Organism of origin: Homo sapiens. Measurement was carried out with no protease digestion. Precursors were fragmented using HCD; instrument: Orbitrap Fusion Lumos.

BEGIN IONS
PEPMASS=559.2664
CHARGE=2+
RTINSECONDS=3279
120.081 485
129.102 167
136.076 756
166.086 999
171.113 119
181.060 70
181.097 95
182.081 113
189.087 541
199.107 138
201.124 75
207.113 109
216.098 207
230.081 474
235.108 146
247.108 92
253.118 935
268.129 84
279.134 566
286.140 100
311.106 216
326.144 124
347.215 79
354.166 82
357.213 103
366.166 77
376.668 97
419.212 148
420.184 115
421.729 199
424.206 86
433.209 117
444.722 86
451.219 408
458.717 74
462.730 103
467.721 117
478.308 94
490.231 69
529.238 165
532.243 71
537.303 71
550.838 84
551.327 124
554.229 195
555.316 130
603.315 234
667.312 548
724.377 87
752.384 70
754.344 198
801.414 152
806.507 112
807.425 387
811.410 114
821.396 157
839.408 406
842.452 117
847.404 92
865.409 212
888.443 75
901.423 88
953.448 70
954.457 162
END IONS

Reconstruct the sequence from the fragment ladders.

In neutral form, the 2+ precursor at m/z 559.2664 has a mass of 1116.518 Da.

y series | from C-terminus | start H2O + H+ (19.018):
y1 166.086: +147.068 = F
y2 253.118: +87.032 = S
y3 354.166: +101.048 = T
y4 451.219: +97.053 = P
y? 807.425: +356.206 = a gap (residues unknown)
y? 954.457: +147.032 = M(+15.99)
From: last y ion; to: whole peptide (MH+); difference: 163.07 = Y

Reading from the N-terminal end, the b series starts at a proton (1.007):
b2 311.106: +310.099 = a gap that fits M(+15.99) + Y (order open)
b4 554.229: +243.123 = a gap that fits D + K, or R + S (order open)
b5 667.312: +113.083 = L/I
b7 865.409: +198.097 = a gap that fits P + T (order open)
Taking water and the last b ion from MH+ leaves 234.11 = a gap that fits A + Y, or F + S, or H + P (order open)

Reading, N- to C-terminus: YM(ox)[243.123]LPTSF (unresolved stretches are given as masses). Mass does not tell L from I, so L stands for either.

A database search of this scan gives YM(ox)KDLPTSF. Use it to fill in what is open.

243.123: KD, 243.122 by calculation
Peptide mass: 1116.516 Da (calculated).

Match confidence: very strong, 99%
Explained peaks:
120.081 → immonium F
136.076 → immonium Y
166.086 → y1
171.113 → internal PT-CO
181.097 → internal PT-H2O
189.087 → internal TS
199.107 → internal PT
235.108 → y2-H2O
247.108 → b2-CH4SO
253.118 → y2
268.129 → internal PTS-H2O
286.140 → internal PTS
311.106 → b2
354.166 → y3
357.213 → internal KDL
424.206 → b7-H2O++
433.209 → b7++
451.219 → y4
467.721 → b8-H2O++
490.231 → b4-CH4SO
554.229 → b4
603.315 → b5-CH4SO
667.312 → b5
801.414 → b7-CH4SO
807.425 → y7
847.404 → b7-H2O
865.409 → b7
888.443 → b8-CH4SO
954.457 → y8